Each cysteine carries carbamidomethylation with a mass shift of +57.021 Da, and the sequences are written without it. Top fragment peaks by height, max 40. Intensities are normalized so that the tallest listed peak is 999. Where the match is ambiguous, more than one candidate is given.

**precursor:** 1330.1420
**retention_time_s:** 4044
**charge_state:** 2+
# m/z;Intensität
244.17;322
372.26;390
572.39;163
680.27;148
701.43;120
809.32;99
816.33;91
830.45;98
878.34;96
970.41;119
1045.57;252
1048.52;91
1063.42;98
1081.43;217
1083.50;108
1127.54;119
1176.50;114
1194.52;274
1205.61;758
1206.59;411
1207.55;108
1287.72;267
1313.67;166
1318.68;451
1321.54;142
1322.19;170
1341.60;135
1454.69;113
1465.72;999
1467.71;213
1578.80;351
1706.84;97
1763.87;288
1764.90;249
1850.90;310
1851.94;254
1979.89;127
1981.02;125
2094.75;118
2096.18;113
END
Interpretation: YGWSADESGQIFICSQEESIKPK
Match confidence: almost certain
Modifications: only the fixed ones; Chemical formula: C117H175N29O40S; Monoisotopic mass: 2658.2272 Da; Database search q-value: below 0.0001; Protein: Eukaryotic translation initiation factor 3 subunit K (EIF3K, Q9UBQ5); Species: Homo sapiens; Residues the ladder does not order: Y1-S4, A5-D6, G9-Q10, S15-Q16, S19-I20, P22-K23
Peak identities: {"y2+": 244.17, "y3+": 372.26, "y5+": 572.39, "y6+": 701.43, "y7+": 830.45, "y9+": 1045.57, "y10+": 1205.61, "y11+": 1318.68, "y12+": 1465.72, "y13+": 1578.80, "y15+": 1763.87, "y16+": 1850.90, "y19++": 1083.50, "b6+": 680.27, "b7+": 809.32, "b10+": 1081.43, "b11+": 1194.52, "b12+": 1341.60, "b13+": 1454.69, "b8-H2O+": 878.34, "b10-H2O+": 1063.42, "b11-H2O+": 1176.50}

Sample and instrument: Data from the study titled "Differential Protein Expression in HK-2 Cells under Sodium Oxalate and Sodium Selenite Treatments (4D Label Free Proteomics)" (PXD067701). The origin of the sample is Homo sapiens. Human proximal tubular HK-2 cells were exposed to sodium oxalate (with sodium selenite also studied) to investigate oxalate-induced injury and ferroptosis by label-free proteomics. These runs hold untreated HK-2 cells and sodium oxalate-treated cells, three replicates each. Sample details: strain: HK-2; material: cells. The enzyme used for digestion was trypsin. The mass spectrometer used was Q Exactive, with HCD as the fragmentation method.